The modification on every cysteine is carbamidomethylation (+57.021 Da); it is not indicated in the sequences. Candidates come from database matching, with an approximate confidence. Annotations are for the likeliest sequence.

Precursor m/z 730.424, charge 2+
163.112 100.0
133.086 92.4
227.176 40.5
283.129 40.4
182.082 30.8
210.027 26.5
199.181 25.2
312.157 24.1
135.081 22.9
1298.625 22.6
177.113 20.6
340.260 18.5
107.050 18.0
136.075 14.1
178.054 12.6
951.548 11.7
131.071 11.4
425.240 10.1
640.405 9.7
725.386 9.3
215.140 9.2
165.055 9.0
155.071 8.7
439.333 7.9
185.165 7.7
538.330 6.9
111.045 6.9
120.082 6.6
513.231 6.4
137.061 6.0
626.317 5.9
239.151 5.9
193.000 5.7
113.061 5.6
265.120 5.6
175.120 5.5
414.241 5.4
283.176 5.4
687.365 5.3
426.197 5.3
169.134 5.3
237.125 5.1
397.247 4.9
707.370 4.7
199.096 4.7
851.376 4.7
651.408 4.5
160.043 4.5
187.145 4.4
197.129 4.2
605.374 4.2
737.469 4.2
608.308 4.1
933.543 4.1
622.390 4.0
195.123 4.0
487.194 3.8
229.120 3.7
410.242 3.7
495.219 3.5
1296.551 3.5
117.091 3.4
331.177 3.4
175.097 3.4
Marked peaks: 182.082 y1, 283.129 y2, 227.176 b2, 340.260 b3, 439.333 b4, 640.405 b6, 951.548 b9, 265.120 y2-18, 622.390 b6-18, 933.543 b9-18, 199.181 a2, 312.157 internal PVD, 425.240 internal PVDI, 426.197 internal NPVD, 136.075 imm(Y)
Peptide call: LLIVSNPVDILTY
Confidence in the match: likely
Runners-up: LIIVSNPVDILTY (unlikely)
These differ only by I and L, which have the same mass.
Measured neutral mass: 1458.833 Da

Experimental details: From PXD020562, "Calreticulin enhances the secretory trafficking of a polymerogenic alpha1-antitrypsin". The sample material stems from Homo sapiens. Sample details: strain: Huh7.5; material: hepatoma cells; treatment: transfected with eYFP-ATZ; extract: GFP-Trap pull-down of eYFP-ATZ. Protease: trypsin. Peptide fragmentation: HCD.